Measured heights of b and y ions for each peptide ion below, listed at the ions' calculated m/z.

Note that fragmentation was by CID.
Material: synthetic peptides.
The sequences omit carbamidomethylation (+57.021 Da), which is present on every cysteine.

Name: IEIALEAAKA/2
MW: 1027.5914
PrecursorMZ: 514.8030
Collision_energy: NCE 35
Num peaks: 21
218.150 12 y2
243.134 68 b2
245.137 23 y5 2+
289.187 2 y3
337.198 4 y7 2+
356.218 32 b3
360.224 12 y4
393.740 12 y8 2+
427.255 23 b4
458.261 29 y9 2+
470.279 64 b9 2+
489.267 35 y5
540.339 20 b5
602.351 26 y6
669.382 29 b6
673.388 36 y7
740.419 4 b7
786.472 100 y8
811.456 52 b8
915.515 7 y9
939.551 9 b9

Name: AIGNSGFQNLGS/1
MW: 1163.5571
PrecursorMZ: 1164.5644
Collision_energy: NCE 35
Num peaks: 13
500.246 4 b6
518.257 5 y5
647.315 11 b7
665.325 3 y6
722.347 5 y7
775.373 13 b8
809.379 11 y8
889.416 21 b9
923.422 7 y9
980.443 42 y10
1002.500 100 b10
1059.522 51 b11
1093.527 4 y11

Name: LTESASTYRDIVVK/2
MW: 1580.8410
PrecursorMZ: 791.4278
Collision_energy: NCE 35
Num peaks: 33
246.181 18 y2
344.182 1 b3
345.250 14 y3
431.214 2 b4
446.766 1 y7 2+
458.334 42 y4
497.290 2 y8 2+
502.251 4 b5
505.251 1 b9 2+
540.806 2 y9 2+
562.765 12 b10 2+
573.361 7 y5
576.325 4 y10 2+
589.283 7 b6
619.841 34 y11 2+
668.841 6 b12 2+
684.362 25 y12 2+
690.330 2 b7
718.375 8 b13 2+
729.462 11 y6
734.886 19 y13 2+
853.394 2 b8
892.525 14 y7
993.573 18 y8
1009.495 9 b9
1080.605 31 y9
1124.522 84 b10
1151.642 9 y10
1237.606 36 b11
1238.674 34 y11
1336.674 100 b12
1367.717 5 y12
1435.743 63 b13

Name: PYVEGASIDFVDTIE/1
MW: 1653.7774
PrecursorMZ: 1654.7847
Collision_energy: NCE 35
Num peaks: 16
489.234 9 b4
546.256 6 b5
576.288 2 y5
617.293 20 b6
704.325 11 b7
817.409 13 b8
932.436 71 b9
951.467 2 y8
1079.504 29 b10
1166.558 8 y11
1178.573 67 b11
1293.600 100 b12
1295.600 9 y12
1394.647 52 b13
1507.731 61 b14
1557.732 4 y14

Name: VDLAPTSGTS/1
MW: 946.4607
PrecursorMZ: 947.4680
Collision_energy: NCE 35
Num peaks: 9
399.224 2 b4
549.251 100 y6
597.324 3 b6
620.289 14 y7
684.356 8 b7
733.373 5 y8
741.378 8 b8
842.425 31 b9
848.400 1 y9

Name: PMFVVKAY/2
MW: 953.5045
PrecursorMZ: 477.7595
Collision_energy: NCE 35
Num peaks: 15
182.081 10 y1
229.101 37 b2
253.118 10 y2
363.713 2 y6 2+
376.169 22 b3
381.213 13 y3
387.223 15 b7 2+
429.233 2 y7 2+
480.282 2 y4
574.306 13 b5
579.350 22 y5
702.401 8 b6
726.419 100 y6
773.438 9 b7
857.459 10 y7